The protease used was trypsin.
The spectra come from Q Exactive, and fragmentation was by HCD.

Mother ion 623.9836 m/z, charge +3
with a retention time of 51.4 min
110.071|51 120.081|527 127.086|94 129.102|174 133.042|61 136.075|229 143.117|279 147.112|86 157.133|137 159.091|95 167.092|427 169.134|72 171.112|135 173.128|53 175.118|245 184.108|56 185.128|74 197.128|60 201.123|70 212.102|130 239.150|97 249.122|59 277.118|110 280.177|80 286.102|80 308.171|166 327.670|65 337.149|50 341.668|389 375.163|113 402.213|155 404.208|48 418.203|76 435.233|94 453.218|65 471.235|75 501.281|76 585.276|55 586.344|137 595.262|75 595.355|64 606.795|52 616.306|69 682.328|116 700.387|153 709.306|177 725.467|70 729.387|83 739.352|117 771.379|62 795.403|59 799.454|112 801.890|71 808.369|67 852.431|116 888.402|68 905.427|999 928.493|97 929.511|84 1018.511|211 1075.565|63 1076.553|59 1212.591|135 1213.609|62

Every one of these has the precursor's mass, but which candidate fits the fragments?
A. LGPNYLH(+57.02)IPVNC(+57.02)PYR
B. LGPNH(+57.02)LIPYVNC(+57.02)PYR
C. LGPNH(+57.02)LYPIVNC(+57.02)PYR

A. b and y ions that find a matching peak: 13 for A, 7 for B and 9 for C.

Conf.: 0.90
Fragment matches: 175.118 y(1) | 435.233 y(3) | 595.262 y(4) | 709.306 y(5) | 808.369 y(6) | 905.427 y(7) | 453.218 y(7)^2 | 1018.511 y(8) | 1212.591 y(9) | 606.795 y(9)^2 | 801.890 y(12)^2 | 171.112 b(2) | 852.431 b(7) | 418.203 y(3)-NH3 | 888.402 y(7)-NH3 | 143.117 a(2) | 375.163 internal PNY | 471.235 internal YLH(+57.02) | 585.276 internal NYLH(+57.02) | 682.328 internal PNYLH(+57.02) | 110.071 imm H | 133.042 imm C(cam) | 136.075 imm Y